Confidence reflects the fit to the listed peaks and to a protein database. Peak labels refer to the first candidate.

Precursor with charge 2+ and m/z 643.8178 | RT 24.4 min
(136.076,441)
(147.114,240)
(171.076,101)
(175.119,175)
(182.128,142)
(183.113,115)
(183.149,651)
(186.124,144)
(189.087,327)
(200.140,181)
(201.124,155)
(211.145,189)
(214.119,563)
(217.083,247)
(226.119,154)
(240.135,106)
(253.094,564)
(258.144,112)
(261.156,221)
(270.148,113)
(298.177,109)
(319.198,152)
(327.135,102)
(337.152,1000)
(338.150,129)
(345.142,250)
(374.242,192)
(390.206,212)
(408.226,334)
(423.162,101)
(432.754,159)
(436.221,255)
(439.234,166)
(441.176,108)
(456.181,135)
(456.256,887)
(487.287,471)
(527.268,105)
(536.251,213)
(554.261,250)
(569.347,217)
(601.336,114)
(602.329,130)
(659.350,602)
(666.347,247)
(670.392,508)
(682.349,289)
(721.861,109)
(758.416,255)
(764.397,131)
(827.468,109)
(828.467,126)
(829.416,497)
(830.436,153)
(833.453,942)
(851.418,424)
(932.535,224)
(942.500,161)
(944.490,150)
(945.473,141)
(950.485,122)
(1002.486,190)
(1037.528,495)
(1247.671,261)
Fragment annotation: 147.114 is y1, 261.156 is y2, 374.242 is y3, 666.347 is y5, 829.416 is y6, 942.500 is y7, 217.083 is b2, 345.142 is b3, 527.268 is y8-NH3++, 327.135 is b3-H2O, 189.087 is a2, 136.076 is imm. Y
Match: SEQIYYELNK
Confidence: 99%
PTMs: none; Molecular formula: C58H87N13O20; Calculated mass: 1285.6190 Da; Precursor mass error: +1.6 ppm; Cleavages seen: 7 of 9; Measured neutral mass: 1285.621 Da
Apparently also in the isolation window: HDTSLKPISVSYNPATAK, 3+, precursor 643.68. Ions: 253.094 is b2, 319.198 is y3, 441.176 is b4, 487.287 is y5, 554.261 is b5, 601.336 is y6, 764.397 is y7, 1037.528 is y10, 1247.671 is y12

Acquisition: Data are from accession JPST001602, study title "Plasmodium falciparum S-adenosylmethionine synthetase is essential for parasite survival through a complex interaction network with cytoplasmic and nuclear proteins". Biotin labelling (50 µM); streptavidin bead enrichment; SP3 tryptic digestion; nanoLC on HSS-T3 C18 with a 40-min gradient; Orbitrap Exploris 480 positive-mode DDA Top10; label-free quantification in MaxQuant; three technical replicates. Recorded for this sample: organism: Plasmodium falciparum; strain: NF54; extract: streptavidin pull-down of biotinylated proteins; method: nanoLC-MS/MS Orbitrap Exploris 480 DDA positive mode. Digestion of the proteins employed trypsin. Fragmentation used: HCD.